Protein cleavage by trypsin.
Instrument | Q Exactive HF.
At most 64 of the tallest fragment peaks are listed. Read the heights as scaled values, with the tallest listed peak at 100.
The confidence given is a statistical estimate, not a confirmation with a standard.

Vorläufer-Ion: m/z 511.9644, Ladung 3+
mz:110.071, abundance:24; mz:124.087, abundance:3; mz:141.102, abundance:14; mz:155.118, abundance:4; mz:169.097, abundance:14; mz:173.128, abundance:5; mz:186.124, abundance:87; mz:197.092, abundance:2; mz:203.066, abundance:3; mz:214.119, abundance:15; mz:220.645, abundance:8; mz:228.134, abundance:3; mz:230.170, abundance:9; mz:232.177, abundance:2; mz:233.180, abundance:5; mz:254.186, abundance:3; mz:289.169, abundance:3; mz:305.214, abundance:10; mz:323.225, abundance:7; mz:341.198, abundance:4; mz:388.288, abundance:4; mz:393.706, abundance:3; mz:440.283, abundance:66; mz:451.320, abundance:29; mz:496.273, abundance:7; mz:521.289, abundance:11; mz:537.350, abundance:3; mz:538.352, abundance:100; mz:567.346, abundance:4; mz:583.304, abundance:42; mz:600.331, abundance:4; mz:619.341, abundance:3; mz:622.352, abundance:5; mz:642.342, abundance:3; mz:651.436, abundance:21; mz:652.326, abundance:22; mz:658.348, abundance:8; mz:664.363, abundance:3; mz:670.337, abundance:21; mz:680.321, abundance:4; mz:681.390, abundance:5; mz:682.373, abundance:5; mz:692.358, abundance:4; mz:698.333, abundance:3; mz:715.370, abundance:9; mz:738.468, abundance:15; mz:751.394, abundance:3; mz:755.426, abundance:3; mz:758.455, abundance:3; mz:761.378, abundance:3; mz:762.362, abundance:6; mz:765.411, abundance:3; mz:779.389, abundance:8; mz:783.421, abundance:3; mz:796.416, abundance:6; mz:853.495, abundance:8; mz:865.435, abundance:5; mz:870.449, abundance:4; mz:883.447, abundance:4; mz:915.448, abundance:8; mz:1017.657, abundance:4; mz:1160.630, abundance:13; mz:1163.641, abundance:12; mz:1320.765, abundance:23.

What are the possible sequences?
[+304.2071]-NVYDSISK[+304.2071]
Probability: 99%

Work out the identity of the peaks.
m/z 305.21: tag ion
m/z 451.32: y1
m/z 538.35: y2
m/z 651.44: y3
m/z 664.36: b3-17
m/z 681.39: b3
m/z 738.47: y4
m/z 779.39: b4-17
m/z 796.42: b4
m/z 853.50: y5
m/z 865.44: b5-18
m/z 883.45: b5

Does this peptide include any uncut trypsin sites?
There are none.

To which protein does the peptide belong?
Plasma membrane calcium-transporting ATPase 2 (Atp2b2, P11506), residues 870 to 877; the same sequence is also encoded elsewhere (other genes: 3).

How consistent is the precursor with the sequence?
The calculated m/z comes out at 511.9638, for an error of +1.2 ppm.